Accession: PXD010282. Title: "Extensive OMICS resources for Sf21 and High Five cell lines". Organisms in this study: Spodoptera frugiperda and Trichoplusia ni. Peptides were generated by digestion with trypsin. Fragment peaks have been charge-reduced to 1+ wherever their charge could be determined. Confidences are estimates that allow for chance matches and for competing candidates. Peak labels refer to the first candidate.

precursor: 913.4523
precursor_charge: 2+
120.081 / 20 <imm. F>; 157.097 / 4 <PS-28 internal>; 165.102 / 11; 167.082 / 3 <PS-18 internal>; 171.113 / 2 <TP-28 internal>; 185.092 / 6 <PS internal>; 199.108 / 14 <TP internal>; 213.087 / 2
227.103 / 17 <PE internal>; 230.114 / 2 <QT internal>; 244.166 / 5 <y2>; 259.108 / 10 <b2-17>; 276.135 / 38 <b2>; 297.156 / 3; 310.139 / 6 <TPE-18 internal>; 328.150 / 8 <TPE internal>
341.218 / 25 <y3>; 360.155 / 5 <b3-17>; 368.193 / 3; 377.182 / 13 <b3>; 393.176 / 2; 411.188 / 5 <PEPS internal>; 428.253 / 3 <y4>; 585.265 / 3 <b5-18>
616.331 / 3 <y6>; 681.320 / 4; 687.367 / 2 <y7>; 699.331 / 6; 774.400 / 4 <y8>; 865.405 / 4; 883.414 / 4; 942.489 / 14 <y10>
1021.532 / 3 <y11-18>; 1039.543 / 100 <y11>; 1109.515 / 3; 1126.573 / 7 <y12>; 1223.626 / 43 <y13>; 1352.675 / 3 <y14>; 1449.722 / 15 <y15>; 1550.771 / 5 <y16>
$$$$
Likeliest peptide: FQTPEPSPPASATSSPPK [99%]
Formula: C81H124N20O28
Intensity explained: 90%
From protein: Lipid storage droplets surface-binding protein 2 isoform X1 (LOC118269580, A0A2H1W2F2)
Species: Spodoptera frugiperda
Residues whose order the peaks leave open: F1-Q2, P9-A10, T13-S14, P17-K18